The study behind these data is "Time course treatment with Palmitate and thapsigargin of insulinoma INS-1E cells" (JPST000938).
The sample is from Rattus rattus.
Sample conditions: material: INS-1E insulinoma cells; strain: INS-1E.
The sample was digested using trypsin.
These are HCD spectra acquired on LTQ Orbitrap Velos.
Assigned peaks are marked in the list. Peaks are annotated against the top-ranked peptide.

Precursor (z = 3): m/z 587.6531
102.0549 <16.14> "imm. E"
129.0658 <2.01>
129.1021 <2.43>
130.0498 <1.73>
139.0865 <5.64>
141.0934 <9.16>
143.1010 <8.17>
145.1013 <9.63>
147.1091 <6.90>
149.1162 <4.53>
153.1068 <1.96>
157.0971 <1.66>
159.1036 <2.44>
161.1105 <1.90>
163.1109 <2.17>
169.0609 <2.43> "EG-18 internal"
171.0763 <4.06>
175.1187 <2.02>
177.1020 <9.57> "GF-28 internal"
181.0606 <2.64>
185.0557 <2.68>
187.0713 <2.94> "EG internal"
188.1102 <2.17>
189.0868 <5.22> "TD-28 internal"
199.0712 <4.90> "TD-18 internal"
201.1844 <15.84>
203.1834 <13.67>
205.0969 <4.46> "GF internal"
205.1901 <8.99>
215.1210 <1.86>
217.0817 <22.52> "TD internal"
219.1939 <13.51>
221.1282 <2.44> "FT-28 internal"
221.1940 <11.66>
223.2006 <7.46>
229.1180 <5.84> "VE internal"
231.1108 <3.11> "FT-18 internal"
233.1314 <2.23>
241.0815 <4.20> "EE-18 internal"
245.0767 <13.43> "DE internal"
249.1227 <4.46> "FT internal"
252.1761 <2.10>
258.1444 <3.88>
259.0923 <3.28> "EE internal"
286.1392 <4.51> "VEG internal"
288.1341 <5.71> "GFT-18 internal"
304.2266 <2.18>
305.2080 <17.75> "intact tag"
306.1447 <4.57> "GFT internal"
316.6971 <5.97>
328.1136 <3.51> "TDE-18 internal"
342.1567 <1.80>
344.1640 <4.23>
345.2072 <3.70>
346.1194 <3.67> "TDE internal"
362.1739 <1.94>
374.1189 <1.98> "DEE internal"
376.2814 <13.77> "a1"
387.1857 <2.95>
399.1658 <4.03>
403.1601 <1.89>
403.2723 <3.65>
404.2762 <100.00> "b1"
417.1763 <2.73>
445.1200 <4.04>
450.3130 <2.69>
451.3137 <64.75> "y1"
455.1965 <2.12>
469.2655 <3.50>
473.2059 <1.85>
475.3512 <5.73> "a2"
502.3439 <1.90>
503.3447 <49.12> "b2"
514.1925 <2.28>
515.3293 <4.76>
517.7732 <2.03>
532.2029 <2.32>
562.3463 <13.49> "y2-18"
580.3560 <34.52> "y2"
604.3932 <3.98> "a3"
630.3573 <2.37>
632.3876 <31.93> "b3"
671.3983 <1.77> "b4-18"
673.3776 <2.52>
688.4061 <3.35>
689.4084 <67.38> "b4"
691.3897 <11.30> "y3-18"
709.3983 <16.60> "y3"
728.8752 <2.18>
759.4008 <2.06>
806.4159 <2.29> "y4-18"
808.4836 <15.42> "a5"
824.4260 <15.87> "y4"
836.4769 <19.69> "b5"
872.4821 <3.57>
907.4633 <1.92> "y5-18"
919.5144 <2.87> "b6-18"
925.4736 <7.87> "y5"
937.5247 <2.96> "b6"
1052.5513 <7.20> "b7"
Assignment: [iTRAQ8plex]-VVEGFTDEEK[iTRAQ8plex], 0.99
PTMs: an iTRAQ 8-plex tag on the N-terminus and an iTRAQ 8-plex tag on K10 | Monoisotopic mass: 1759.9454 Da | Error: -4.5 ppm | Backbone bonds with an ion: 9 of 9 | Order not fixed by the main ion series: none